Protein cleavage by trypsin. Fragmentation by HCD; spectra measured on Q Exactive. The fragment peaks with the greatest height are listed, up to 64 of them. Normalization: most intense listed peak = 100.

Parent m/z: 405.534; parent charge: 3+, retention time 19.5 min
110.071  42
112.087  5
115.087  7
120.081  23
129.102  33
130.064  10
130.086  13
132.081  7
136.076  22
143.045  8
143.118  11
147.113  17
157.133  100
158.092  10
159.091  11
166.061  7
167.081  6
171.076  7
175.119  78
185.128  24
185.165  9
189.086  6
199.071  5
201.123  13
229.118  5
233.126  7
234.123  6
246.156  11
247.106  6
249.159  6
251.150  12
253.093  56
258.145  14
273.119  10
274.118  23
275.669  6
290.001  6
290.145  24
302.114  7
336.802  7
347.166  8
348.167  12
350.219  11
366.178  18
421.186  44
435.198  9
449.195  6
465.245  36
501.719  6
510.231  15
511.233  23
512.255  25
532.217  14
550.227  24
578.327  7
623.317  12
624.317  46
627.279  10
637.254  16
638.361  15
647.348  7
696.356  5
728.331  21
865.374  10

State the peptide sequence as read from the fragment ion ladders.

With m/z 405.534 and charge 3+, the precursor has a neutral mass of 1213.580 Da.

With water plus a proton (19.018) as the starting point, the y ladder from the C-terminus reads:
y1 175.119: +156.101 = R
y2 290.145: +115.026 = D
y3 421.186: +131.041 = M
y4 550.227: +129.041 = E
y5 637.254: +87.027 = S
y7 865.374: +228.120 = a gap that fits D + L/I, or E + V (order open)
Remaining mass between the last y ion and MH+: 349.21 = a gap (residues unknown)

b fragments, read from the N-terminus, starting with one proton (1.007):
b? 350.219: +349.212 = a gap (residues unknown)
b? 465.245: +115.026 = D
b? 578.327: +113.082 = L/I

From these steps alone: (349.212 Da)DLSEMDR. L = Leu or Ile.

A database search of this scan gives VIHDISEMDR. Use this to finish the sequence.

The gap of 349.212 is VIH, calculated 349.211.
Total: 1213.576 Da calculated, 1213.580 Da from the precursor.

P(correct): 99%
Fragment matches:
175.119 → y1
421.186 → y3
110.071 → H immonium
465.245 → b4
290.145 → y2
550.227 → y4
366.178 → int IHD
637.254 → y5
532.217 → y4-H2O
350.219 → b3
273.119 → y2-NH3
158.092 → y1-NH3
865.374 → y7
185.165 → a2
578.327 → b5
233.126 → b4++
647.348 → b6-H2O
501.719 → y8++
112.087 → R-NH3 immonium